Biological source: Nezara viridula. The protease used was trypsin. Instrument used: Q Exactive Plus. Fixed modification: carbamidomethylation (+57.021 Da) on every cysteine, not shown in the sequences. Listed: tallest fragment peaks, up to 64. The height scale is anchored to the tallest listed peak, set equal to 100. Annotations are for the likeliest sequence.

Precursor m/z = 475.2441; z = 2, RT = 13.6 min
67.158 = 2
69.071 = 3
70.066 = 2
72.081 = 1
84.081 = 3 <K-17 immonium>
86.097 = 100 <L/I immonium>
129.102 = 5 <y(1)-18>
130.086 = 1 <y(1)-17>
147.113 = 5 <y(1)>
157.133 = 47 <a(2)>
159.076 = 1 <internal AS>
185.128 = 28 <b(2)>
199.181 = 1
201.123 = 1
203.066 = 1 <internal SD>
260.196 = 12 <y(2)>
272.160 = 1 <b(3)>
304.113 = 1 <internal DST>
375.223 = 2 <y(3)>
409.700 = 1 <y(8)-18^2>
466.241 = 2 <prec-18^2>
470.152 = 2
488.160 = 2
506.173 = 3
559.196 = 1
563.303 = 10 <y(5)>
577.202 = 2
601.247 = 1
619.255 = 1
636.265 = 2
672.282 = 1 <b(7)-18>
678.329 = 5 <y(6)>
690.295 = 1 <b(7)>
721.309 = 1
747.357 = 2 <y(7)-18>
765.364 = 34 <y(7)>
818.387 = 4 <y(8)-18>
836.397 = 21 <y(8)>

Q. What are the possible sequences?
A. IASDSTDLK - 99%

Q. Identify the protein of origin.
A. Citrate synthase (NEZAVI_LOCUS5945, A0A9P0H5E6), residues 78 to 86.

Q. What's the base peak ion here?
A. Assignment for m/z 86.097: L/I immonium, i.e. the immonium ion of leucine or isoleucine.

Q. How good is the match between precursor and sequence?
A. Theory gives m/z 475.2455; the error is then -2.9 ppm.

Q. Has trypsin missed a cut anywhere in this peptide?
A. The peptide contains none.